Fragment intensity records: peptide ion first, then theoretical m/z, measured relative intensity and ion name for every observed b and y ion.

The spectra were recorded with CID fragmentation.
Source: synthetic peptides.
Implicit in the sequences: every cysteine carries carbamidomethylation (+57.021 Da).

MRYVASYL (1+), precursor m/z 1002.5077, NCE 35
-----
871.467=999 = y7
708.350=210 = b6
621.318=170 = b5
451.212=120 = b3
550.281=100 = b4
288.149=70 = b2
552.303=40 = y5
715.366=40 = y6
295.165=20 = y2
453.234=20 = y4
-----

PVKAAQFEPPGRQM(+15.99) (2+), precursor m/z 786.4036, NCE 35
-----
701.340=999 = y6
871.467=689 = b8
688.343=200 = y12(2+)
742.425=160 = b7
977.451=160 = y8
703.881=140 = b13(2+)
830.383=130 = y7
1176.547=100 = y10
1247.584=100 = y11
1105.510=90 = y9
595.356=80 = b6
604.287=60 = y5
1278.695=50 = b12
396.261=40 = b4
467.298=40 = b5
968.520=40 = b9
325.223=30 = b3
639.851=30 = b12(2+)
737.877=20 = y13(2+)
507.234=10 = y4
588.777=10 = y10(2+)
1065.573=10 = b10
1122.594=10 = b11
-----

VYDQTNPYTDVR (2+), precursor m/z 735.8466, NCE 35
-----
750.378=999 = y6
864.421=410 = y7
721.315=300 = b6
965.469=260 = y8
1208.554=210 = y10
274.187=160 = y2
1197.506=140 = b10
607.272=130 = b5
604.781=120 = y10(2+)
686.312=110 = y11(2+)
490.262=100 = y4
389.214=90 = y3
1093.527=90 = y9
1296.574=80 = b11
506.225=70 = b4
263.139=60 = b2
378.166=50 = b3
981.431=50 = b8
653.325=40 = y5
1082.479=40 = b9
547.267=10 = y9(2+)
-----

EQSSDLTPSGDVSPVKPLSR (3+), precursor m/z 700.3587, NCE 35
-----
669.872=999 = y13(2+)
720.396=504 = y14(2+)
921.484=404 = y18(2+)
834.452=222 = y16(2+)
776.938=182 = y15(2+)
877.968=141 = y17(2+)
577.830=40 = y11(2+)
491.806=30 = y9(2+)
398.756=20 = y7(2+)
442.272=20 = y8(2+)
472.288=20 = y4
621.346=20 = y12(2+)
660.284=20 = b6
761.331=20 = b7
945.416=20 = b9
258.108=10 = b2
600.383=10 = y5
796.504=10 = y7
-----

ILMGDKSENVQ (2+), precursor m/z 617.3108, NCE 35
-----
1087.545=999 = b10
1007.446=699 = y9
504.227=519 = y9(2+)
876.406=380 = y8
544.276=250 = b10(2+)
988.477=230 = b9
227.175=170 = b2
530.264=140 = b5
560.769=120 = y10(2+)
874.434=100 = b8
246.145=80 = y2
494.742=80 = b9(2+)
819.384=80 = y7
704.357=70 = y6
658.359=60 = b6
358.216=50 = b3
576.262=50 = y5
360.188=40 = y3
745.391=30 = b7
415.237=20 = b4
489.230=20 = y4
1120.530=20 = y10
-----

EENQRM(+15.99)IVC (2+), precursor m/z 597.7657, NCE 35
-----
1016.483=999 = b8
278.117=913 = y2
179.048=548 = y1
917.415=548 = b7
508.745=526 = b8(2+)
468.723=183 = y7(2+)
694.337=150 = y5
538.236=118 = y4
936.439=107 = y7
459.211=54 = b7(2+)
657.295=54 = b5
804.331=54 = b6
501.194=43 = b4
533.244=43 = y8(2+)
259.092=21 = b2
391.201=21 = y3
822.396=21 = y6
-----

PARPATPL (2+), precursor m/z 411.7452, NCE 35
-----
594.336=999 = b6
229.155=959 = y2
346.198=240 = b7(2+)
297.672=120 = b6(2+)
325.198=90 = b3
498.292=60 = y5
654.393=60 = y6
330.202=50 = y3
493.288=50 = b5
169.097=30 = b2
132.102=20 = y1
691.389=20 = b7
725.430=20 = y7
211.629=10 = b4(2+)
327.700=10 = y6(2+)
401.239=10 = y4
-----

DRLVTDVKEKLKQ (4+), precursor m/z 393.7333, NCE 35
-----
494.295=999 = y8(2+)
544.819=630 = y9(2+)
436.782=488 = y7(2+)
484.288=464 = b4
385.219=238 = b3
700.362=178 = b6
486.300=59 = y12(3+)
387.248=36 = y6(2+)
585.336=36 = b5
645.393=36 = y5
242.648=24 = b4(2+)
592.835=24 = b10(2+)
594.353=24 = y10(2+)
388.255=12 = y3
396.571=12 = y10(3+)
516.350=12 = y4
773.488=12 = y6
-----